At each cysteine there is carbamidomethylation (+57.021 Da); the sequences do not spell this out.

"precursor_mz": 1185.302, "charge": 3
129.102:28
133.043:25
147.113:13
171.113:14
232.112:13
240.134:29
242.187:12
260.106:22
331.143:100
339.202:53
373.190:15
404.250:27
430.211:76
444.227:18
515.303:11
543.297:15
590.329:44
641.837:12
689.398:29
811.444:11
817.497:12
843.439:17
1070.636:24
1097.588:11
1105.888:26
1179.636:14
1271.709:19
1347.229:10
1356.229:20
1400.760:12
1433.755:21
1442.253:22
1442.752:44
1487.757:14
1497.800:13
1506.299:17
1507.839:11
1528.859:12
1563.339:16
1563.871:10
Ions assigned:
147.113,y1
404.250,y4
590.329,y5
689.398,y6
817.497,y7
1070.636,y10
1271.709,y12
1400.760,y13
1528.859,y14
1356.229,y25^2+
1442.253,y27^2+
1506.299,y28^2+
171.113,b2
331.143,b3
430.211,b4
543.297,b5
843.439,b8
1507.839,b15
811.444,b16^2+
129.102,y1-H2O
242.187,y2-H2O
1347.229,y25-H2O^2+
1497.800,y28-NH3^2+
515.303,a5
232.112,int(VC-CO)
260.106,int(VC)
373.190,int(CVL)
444.227,int(WGSI)
133.043,imm. C(cam)
1442.752,y27^2+ M+1
ID: AVCVLKGDGPVQGIINFEQKESNGPVKVWGSIK [firm, 99%]
PTMs: only the fixed ones; Formula: C159H257N43O47S; Calculated monoisotopic mass: 3552.8763 Da; Matched intensity: 77%; Taxon: Homo sapiens; Measured neutral mass: 3552.884 Da

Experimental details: Sample source (organism): Homo sapiens. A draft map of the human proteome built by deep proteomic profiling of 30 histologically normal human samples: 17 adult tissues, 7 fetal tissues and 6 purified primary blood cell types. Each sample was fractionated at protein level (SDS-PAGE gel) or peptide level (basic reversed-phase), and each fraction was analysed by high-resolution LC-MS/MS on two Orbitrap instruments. Recorded for this sample: clinical group: histologically normal; time: fetal; material: ovary; extract: basic reversed-phase peptide fractionation; method: basic reversed-phase fractionation, LTQ Orbitrap Elite; fraction: 02. Enzyme: trypsin. Peptides were fragmented with HCD.